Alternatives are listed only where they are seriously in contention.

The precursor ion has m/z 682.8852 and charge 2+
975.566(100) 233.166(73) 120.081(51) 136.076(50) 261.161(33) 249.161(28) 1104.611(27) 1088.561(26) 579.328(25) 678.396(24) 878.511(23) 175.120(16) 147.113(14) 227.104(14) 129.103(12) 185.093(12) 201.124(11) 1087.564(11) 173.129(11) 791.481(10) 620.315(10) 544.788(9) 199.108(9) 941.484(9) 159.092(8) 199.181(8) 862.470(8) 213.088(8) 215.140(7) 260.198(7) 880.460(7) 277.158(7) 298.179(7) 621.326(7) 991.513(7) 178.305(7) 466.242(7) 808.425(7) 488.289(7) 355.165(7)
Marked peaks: y1+ +R at 175.120, y3+ +QY at 466.242, y4+ +L at 579.328, y5+ +V at 678.396, y6+ +L at 791.481, y7+ +S at 878.511, y8+ +P at 975.566, y8++ at 488.289, y9+ +E at 1104.611, b2+ +FL at 261.161, a2+ at 233.166, SL-CO internal at 173.129, PS internal at 185.093, EP-CO internal at 199.108, SL internal at 201.124, EP internal at 227.104, PSL internal at 298.179, imm. F at 120.081, imm. Y at 136.076
Top candidate: FLEPSLVLQYR
Certainty: almost certain
Modified residues: none
Molecular formula: C65H101N15O17
Calculated mass: 1363.7500 Da
Mass error: +4.3 ppm
Observed mass: 1363.756 Da
Residues whose order the peaks leave open: F1-L2, Q9-Y10

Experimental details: The protease used was trypsin. Instrument for these spectra: Orbitrap Fusion Lumos.